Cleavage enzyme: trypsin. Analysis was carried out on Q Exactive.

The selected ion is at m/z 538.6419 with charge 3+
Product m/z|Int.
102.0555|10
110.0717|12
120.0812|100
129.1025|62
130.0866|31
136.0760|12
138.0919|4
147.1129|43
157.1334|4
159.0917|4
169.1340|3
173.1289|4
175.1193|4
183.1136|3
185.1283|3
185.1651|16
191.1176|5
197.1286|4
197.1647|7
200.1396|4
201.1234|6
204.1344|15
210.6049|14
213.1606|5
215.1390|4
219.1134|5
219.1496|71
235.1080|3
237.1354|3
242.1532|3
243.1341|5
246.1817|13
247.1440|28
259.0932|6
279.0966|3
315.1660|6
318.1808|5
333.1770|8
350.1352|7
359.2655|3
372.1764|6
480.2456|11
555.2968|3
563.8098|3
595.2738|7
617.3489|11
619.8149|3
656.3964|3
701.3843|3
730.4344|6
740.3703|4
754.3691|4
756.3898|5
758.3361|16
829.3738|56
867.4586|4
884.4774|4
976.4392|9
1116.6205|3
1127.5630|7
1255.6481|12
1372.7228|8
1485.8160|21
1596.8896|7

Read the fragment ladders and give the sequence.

The precursor, m/z 538.6419 with charge state 3+, has neutral mass 1612.904 Da.

y series | from C-terminus | start H2O + H+ (19.018):
y1 147.1129: +128.0951 = K
y2 246.1817: +99.0688 = V
y3 359.2655: +113.0838 = L/I
y5 617.3489: +258.0834 = perhaps E + E
y6 730.4344: +113.0855 = L/I
y ion 1372.7228: +642.2884 = an unresolved gap
y ion 1485.8160: +113.0932 = L/I
Remaining mass between the last y ion and MH+: 128.10 = K

From a start of one proton (1.007), the b ions read from the N-terminal end:
b ion 884.4774: +883.4701 = an unresolved gap
b ion 1255.6481: +371.1707 = an unresolved gap
Gap between the last b ion and the whole peptide (MH+, less water): 340.25 = an unresolved gap

So far the sequence reads KL[642.2884]L[258.0834]LVK, with masses in place of the unread parts. L is written for L/I.

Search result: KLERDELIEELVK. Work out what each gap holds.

The gap of 642.2884 is ERDEL, calculated 642.297.
The gap of 258.0834 is EE, calculated 258.085.
Whole peptide: calculated 1612.904 Da, measured 1612.904.

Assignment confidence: 99%
Peak annotations: 102.0555 is immonium E | 129.1025 is y1-H2O | 130.0866 is y1-NH3 | 147.1129 is y1 | 246.1817 is y2 | 359.2655 is y3 | 372.1764 is internal IEE | 555.2968 is b9-NH3++ | 563.8098 is b9++ | 617.3489 is y5 | 619.8149 is b10-NH3++ | 730.4344 is y6 | 754.3691 is b6-NH3 | 867.4586 is b7-NH3 | 884.4774 is b7 | 1255.6481 is b10 | 1372.7228 is y11 | 1485.8160 is y12